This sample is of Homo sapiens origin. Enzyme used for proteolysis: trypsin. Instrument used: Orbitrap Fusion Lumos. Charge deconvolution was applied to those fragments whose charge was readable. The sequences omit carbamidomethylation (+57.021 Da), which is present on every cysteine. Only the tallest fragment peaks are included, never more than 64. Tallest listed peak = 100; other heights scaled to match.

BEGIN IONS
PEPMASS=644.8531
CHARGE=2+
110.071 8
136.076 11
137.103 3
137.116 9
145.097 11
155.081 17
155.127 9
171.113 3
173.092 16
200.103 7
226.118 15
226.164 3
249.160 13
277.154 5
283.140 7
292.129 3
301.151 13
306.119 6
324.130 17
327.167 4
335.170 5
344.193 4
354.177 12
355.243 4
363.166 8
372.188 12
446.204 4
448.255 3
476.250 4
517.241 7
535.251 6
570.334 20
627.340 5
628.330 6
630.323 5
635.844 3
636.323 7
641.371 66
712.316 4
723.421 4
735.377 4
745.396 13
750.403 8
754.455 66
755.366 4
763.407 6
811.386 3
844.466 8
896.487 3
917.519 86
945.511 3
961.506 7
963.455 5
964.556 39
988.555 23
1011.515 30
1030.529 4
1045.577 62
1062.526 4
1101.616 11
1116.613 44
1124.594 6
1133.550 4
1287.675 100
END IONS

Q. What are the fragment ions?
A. 155.127 y1 +K(+8.01) | 355.243 y3 +TV | 570.334 y5 +SQ | 641.371 y6 +A | 754.455 y7 +I | 917.519 y8 +Y | 988.555 y9 +A | 1045.577 y10 +G | 1116.613 y11 +A | 173.092 b2 +AT | 301.151 b4 +AG | 372.188 b5 +A | 535.251 b6 +Y | 137.116 y1-H2O | 155.081 b2-H2O | 226.118 b3-H2O | 283.140 b4-H2O | 354.177 b5-H2O | 517.241 b6-H2O | 630.323 b7-H2O | 145.097 a2 | 344.193 a5 | 635.844 p-H2O 2+ | 200.103 AGA internal | 249.160 YI-CO internal | 277.154 YI internal | 292.129 GAY internal | 363.166 AGAY internal | 136.076 immonium Y

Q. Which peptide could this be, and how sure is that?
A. ATAGAYIASQTVK(+8.01) (prob. 99%)

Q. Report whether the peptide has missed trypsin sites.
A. None.

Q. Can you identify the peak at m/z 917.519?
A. The signal at m/z 917.519 is annotated y8: the last 8 residues (YIASQTVK), charge 1+.

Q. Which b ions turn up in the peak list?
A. b2, b4, b5 and b6.

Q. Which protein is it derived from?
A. Proteasome subunit beta type-5 (PSMB5, P28074), residues 79 to 91.